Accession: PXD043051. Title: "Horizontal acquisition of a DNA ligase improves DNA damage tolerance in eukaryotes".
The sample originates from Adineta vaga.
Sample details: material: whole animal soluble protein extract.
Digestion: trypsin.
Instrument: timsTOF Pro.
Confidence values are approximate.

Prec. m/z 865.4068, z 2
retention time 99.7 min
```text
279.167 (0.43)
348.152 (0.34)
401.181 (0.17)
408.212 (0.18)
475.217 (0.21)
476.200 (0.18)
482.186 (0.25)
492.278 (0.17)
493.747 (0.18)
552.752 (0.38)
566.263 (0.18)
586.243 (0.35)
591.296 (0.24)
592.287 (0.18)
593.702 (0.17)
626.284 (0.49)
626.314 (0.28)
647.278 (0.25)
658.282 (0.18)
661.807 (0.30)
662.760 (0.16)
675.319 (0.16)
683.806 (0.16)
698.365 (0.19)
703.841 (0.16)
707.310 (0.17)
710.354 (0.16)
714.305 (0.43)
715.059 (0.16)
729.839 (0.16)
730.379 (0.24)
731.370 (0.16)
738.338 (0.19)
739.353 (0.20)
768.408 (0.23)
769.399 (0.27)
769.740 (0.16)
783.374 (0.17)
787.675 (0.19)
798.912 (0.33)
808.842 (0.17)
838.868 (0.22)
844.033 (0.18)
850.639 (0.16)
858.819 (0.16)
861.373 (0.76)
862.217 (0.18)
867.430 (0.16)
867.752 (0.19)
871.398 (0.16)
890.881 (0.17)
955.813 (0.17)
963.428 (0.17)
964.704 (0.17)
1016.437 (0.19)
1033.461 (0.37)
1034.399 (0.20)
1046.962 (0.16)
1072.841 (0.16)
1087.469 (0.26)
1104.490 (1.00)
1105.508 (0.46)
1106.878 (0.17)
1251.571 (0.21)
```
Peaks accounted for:
279.167  y2
348.152  internal-FAE
408.212  y3
586.243  b5
626.314  y5
714.305  b6
768.408  y7
861.373  b7
1016.437  b9-NH3
1033.461  b9
1087.469  b10-NH3
1104.490  b10
1251.571  b11
Candidate: DVDQQQFTAAFAEFL (confidence 0.99)
Error: -0.3 ppm; Matched intensity: 33%; Backbone bonds with an ion: 9 of 14; Source protein: Small ribosomal subunit protein eS19 (BJG266_LOCUS12226, A0A815A680); Observed mass: 1728.799 Da; Cleavage: one end was not made by the enzyme